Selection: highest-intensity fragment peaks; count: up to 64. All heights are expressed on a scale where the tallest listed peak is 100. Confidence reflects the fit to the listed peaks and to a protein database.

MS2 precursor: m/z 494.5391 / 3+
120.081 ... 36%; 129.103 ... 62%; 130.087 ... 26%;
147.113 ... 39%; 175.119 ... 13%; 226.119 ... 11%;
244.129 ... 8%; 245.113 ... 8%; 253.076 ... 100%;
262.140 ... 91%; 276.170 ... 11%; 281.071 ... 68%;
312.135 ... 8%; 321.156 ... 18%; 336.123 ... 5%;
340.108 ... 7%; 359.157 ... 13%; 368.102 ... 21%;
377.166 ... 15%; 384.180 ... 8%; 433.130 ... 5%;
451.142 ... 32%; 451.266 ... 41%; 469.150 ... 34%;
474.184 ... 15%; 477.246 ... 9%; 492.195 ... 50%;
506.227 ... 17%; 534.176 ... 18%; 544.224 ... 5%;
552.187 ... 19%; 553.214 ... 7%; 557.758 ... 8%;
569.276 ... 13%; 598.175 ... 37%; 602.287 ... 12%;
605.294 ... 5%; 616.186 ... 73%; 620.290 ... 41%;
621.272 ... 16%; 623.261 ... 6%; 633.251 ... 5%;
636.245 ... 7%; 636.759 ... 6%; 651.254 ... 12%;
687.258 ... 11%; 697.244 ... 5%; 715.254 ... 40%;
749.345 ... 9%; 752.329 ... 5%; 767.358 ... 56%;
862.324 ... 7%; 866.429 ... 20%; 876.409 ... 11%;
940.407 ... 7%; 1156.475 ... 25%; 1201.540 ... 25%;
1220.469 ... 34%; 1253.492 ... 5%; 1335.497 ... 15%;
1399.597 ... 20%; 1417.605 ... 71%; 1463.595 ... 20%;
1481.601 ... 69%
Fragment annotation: 147.113 = y1 +K, 262.140 = y2 +D, 377.166 = y3 +D, 492.195 = y4 +D, 620.290 = y5 +K, 767.358 = y6 +F, 384.180 = y6++, 866.429 = y7 +V, 557.758 = y9++ +TM(+15.99), 1201.540 = y10 +S, 281.071 = b2 +C(+39.99)H, 368.102 = b3 +S, 469.150 = b4 +T, 616.186 = b5 +M(+15.99), 715.254 = b6 +V, 862.324 = b7 +F, 1220.469 = b10 +KDD, 1335.497 = b11 +D, 129.103 = y1-H2O, 130.087 = y1-NH3, 244.129 = y2-H2O, 245.113 = y2-NH3, 359.157 = y3-H2O, 474.184 = y4-H2O, 749.345 = y6-H2O, 451.142 = b4-H2O, 552.187 = b5-CH4SO, 598.175 = b5-H2O, 651.254 = b6-CH4SO, 697.244 = b6-H2O, 544.224 = b9-H2O++, 1156.475 = b10-CH4SO, 253.076 = a2, 340.108 = a3, 687.258 = a6, 1481.601 = precursor, 276.170 = FK internal, 336.123 = STM(+15.99) internal, 506.227 = FKDD internal, 120.081 = F immonium
Putative peptide: C(+39.99)HSTM(+15.99)VFKDDDK
Posterior probability: 0.75
Lower-ranked matches: anything else (0.25)
Precursor neutral mass: 1480.595 Da

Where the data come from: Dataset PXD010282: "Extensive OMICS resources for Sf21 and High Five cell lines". Species listed for the study: Spodoptera frugiperda and Trichoplusia ni. Conditions of this sample: strain: High Five; material: cells; extract: tryptic peptides, high pH reversed-phase prefractionated; method: MaxQuant Andromeda peak list, HCD FTMS. Cleavage enzyme: trypsin. Fragment peaks have been charge-reduced to 1+ wherever their charge could be determined.